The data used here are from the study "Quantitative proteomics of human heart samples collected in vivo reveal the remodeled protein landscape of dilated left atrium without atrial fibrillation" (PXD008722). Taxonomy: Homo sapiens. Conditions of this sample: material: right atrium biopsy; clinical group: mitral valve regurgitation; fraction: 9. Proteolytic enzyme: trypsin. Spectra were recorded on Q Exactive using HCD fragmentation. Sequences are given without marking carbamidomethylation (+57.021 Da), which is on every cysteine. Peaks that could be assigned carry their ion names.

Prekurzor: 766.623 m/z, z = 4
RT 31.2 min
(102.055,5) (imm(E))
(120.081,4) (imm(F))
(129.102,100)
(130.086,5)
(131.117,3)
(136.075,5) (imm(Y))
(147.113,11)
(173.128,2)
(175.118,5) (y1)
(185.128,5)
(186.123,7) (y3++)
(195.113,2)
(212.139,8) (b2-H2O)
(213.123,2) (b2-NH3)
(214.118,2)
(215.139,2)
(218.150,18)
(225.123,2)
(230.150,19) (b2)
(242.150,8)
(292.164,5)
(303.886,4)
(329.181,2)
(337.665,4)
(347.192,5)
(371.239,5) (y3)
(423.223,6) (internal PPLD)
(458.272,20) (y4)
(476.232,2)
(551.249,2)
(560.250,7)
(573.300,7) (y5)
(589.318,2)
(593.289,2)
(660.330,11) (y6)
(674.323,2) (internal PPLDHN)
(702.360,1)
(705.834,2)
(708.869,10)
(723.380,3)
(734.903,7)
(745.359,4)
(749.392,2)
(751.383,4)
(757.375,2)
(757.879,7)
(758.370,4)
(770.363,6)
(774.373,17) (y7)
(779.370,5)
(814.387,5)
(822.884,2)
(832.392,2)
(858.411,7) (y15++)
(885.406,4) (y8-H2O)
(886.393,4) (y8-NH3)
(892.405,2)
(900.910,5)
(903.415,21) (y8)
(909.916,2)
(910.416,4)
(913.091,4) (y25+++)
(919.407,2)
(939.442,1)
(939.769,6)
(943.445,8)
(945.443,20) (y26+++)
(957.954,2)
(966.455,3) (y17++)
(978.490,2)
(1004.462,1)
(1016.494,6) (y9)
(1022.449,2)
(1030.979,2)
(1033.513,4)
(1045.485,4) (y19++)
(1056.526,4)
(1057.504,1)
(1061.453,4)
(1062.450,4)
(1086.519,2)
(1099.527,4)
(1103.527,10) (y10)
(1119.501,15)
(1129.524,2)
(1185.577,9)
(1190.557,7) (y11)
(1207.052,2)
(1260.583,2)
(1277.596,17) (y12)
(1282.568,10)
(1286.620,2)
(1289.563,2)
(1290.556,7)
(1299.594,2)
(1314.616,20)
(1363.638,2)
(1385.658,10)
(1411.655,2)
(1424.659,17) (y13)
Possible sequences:
#1 TKPPLDHNASATDYKFSSSIENSDSPVR (confidence 0.99)
Modifications: none; Theoretical neutral mass: 3062.4581 Da; Protein: Supervillin (SVIL, O95425); Protein positions: 896-923; Neutral mass: 3062.463 Da